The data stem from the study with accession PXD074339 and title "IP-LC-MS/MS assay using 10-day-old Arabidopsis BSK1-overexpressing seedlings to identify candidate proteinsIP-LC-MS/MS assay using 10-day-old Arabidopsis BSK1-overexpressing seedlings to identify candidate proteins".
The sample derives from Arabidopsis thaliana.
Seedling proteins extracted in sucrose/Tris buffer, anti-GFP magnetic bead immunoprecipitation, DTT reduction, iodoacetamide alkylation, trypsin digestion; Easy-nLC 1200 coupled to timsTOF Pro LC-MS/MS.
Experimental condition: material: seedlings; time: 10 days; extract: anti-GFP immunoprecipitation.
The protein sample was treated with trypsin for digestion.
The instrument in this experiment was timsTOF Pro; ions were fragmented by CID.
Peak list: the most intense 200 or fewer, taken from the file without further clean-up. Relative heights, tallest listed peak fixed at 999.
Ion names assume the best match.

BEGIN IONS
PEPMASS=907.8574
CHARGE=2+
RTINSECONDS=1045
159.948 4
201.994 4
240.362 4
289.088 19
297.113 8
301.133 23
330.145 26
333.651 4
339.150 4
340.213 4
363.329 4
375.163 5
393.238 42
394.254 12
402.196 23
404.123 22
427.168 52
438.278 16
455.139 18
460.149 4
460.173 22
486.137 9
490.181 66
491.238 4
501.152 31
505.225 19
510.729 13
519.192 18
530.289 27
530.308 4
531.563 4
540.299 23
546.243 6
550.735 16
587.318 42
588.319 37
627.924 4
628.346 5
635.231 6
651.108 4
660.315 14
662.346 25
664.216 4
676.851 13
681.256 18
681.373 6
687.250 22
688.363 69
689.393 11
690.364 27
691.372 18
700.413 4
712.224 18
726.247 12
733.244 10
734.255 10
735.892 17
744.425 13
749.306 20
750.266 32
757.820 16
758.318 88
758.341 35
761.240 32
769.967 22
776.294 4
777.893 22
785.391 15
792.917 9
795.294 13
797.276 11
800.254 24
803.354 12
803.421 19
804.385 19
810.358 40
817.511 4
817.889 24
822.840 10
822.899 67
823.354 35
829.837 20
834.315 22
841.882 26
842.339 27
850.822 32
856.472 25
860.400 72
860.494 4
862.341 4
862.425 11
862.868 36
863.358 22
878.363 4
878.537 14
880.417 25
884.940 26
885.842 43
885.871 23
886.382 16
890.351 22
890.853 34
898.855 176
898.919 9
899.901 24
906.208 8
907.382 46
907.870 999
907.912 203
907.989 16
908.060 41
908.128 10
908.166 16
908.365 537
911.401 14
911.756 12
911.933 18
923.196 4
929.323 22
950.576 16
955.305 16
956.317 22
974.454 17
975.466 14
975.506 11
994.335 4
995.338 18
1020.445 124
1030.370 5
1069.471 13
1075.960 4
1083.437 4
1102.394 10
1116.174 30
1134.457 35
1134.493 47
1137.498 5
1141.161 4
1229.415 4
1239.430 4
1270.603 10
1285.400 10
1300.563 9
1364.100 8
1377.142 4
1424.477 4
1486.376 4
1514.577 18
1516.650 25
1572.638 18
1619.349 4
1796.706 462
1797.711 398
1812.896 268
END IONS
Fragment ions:
510.73 → y9++
530.29 → y4
688.36 → y6
850.82 → y15++
860.40 → y8
898.86 → parent-H2O++
955.31 → b8
1020.45 → y9
1134.46 → y10
1285.40 → b12
1514.58 → y13
Interpretation: [Carbamidomethyl]-GGEGC[Carbamidomethyl]YNC[Carbamidomethyl]GDTGHFAR - very low; GGE[Carbamidomethyl]GC[Carbamidomethyl]YNC[Carbamidomethyl]GDTGHFAR - very low
Measured neutral mass: 1813.700 Da